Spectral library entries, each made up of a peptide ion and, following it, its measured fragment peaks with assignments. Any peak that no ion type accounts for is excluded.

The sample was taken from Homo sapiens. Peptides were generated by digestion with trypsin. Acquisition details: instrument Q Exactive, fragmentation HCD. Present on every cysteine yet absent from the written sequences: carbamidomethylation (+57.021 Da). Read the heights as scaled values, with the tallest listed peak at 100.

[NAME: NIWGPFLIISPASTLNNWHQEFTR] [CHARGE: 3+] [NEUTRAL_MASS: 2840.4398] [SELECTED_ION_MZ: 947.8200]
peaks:
110.071 = 7 [immonium H]
120.080 = 10 [immonium F]
127.086 = 7 [GP-28 internal]
141.102 = 11 [PA-28 internal]
155.081 = 14 [GP internal]
159.091 = 64 [immonium W]
169.096 = 6 [PA internal]
175.119 = 7 [y1]
185.092 = 4 [SP internal]
199.180 = 8 [LI-28 internal]
200.139 = 100 [a2]
217.133 = 22 [PF-28 internal]
227.175 = 5 [LI internal]
228.133 = 47 [b2]
238.119 = 5 [SPA-18 internal]
245.128 = 28 [PF internal]
256.129 = 7 [SPA internal]
302.148 = 16 [GPF internal]
358.210 = 21 [PFL internal]
414.212 = 21 [b3]
423.235 = 7 [y3]
471.230 = 25 [b4]
471.298 = 4 [PFLI internal]
552.276 = 6 [y4]
680.334 = 12 [y5]
811.415 = 6 [b7-17]
817.391 = 13 [y6]
828.440 = 5 [b7]
850.905 = 21 [y14^2+]
872.109 = 47 [y22^3+]
894.426 = 20 [y15^2+]
941.514 = 4 [b8]
950.964 = 25 [y16^2+]
1003.463 = 7 [y7]
1007.509 = 22 [y17^2+]
1117.515 = 7 [y8]
1186.109 = 34 [y20^2+]
1214.616 = 38 [y21^2+]
1231.560 = 10 [y9]
1307.660 = 32 [y22^2+]
1344.646 = 5 [y10]
1700.820 = 15 [y14]
1787.839 = 11 [y15]
1900.947 = 6 [y16]
Reliability: 99%

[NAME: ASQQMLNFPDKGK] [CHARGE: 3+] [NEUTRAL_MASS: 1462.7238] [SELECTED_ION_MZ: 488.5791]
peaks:
120.080 = 100 [immonium F]
129.102 = 49 [y1-18]
131.081 = 35 [a2]
159.076 = 39 [b2]
204.134 = 17 [y2]
272.660 = 12 [y5^2+]
332.229 = 24 [y3]
341.179 = 16 [PDK internal]
415.193 = 11 [b4]
435.890 = 15 [y11^3+]
436.227 = 16 [y11^3+ isotope]
459.756 = 11 [y8^2+]
482.577 = 36 [precursor-18^3+]
525.274 = 26 [y9^2+]
544.309 = 58 [y5]
580.300 = 15 [y10-18^2+]
589.304 = 36 [y10^2+]
644.822 = 37 [y11-17^2+]
653.331 = 29 [y11^2+]
653.832 = 30 [y11^2+ isotope]
691.374 = 17 [y6]
696.850 = 19 [y12^2+]
805.420 = 20 [y7]
Reliability: 99%